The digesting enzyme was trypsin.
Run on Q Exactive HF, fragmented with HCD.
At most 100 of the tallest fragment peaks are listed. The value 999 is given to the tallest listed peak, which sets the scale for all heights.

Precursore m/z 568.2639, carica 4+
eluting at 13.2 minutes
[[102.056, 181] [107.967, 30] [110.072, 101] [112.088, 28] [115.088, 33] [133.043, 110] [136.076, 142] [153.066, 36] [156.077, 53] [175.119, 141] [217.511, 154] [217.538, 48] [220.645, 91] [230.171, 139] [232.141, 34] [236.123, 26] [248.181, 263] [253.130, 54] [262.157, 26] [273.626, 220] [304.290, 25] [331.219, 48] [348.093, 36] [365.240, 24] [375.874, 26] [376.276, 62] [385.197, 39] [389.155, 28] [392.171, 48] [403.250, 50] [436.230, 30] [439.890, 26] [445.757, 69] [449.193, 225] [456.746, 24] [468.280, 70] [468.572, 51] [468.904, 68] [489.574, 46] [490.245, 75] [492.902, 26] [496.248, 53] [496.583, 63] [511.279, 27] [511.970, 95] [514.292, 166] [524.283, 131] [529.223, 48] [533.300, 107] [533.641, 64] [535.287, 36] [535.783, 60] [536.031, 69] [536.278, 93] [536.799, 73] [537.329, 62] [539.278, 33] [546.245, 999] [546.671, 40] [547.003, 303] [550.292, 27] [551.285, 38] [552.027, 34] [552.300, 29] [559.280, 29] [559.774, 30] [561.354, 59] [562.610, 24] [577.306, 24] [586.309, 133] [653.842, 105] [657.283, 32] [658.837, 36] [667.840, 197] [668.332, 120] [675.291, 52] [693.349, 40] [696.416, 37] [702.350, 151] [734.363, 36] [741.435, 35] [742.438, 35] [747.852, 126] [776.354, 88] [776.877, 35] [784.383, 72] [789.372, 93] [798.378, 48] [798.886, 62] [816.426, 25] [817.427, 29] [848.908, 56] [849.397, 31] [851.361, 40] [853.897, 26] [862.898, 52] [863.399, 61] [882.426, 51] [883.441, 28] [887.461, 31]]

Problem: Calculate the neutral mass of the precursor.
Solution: (m/z − 1.00728) × 4 = 2269.026 Da.

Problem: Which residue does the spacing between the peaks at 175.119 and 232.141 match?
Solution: For a gap of 57.022, the match is glycine (G), with residue mass 57.021.

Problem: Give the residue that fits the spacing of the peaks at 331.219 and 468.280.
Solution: Subtraction gives 137.061, which matches the residue mass of histidine (H) (137.059).

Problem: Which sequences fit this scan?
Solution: [TMT6plex]-THTGERPYYC[Carbamidomethyl]TEPGC[Carbamidomethyl]GR
How sure: near certain

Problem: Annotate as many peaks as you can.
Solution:
  175.119 y1
  232.141 y2
  392.171 y3
  449.193 y4
  546.245 y5
  273.626 y5 2+
  675.291 y6
  851.361 y14 2+
  331.219 b1
  468.280 b2
  586.309 b8 2+
  667.840 b9 2+
  747.852 b10 2+
  798.378 b11 2+
  862.898 b12 2+
  529.223 y5-NH3
  657.283 y6-H2O
  577.306 b8-H2O 2+
  658.837 b9-H2O 2+
  789.372 b11-H2O 2+
  853.897 b12-H2O 2+
  102.056 immonium E
  110.072 immonium H
  112.088 immonium R-NH3
  133.043 immonium C(cam)
  136.076 immonium Y
  230.171 intact tag
  798.886 b11 2+ 13C
  863.399 b12 2+ 13C